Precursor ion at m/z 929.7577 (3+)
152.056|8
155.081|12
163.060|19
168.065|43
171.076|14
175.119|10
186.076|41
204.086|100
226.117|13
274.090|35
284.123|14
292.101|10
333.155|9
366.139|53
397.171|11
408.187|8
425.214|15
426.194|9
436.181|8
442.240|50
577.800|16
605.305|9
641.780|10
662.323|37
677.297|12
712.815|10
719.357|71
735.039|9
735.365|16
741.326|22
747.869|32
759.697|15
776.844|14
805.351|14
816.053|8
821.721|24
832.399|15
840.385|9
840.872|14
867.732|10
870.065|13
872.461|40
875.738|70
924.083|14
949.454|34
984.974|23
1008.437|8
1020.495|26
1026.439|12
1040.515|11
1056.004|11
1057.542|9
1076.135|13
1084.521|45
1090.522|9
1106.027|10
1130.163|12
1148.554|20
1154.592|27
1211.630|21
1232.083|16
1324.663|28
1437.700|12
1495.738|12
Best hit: not identified

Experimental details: The protease here was trypsin. Peptide fragmentation: HCD.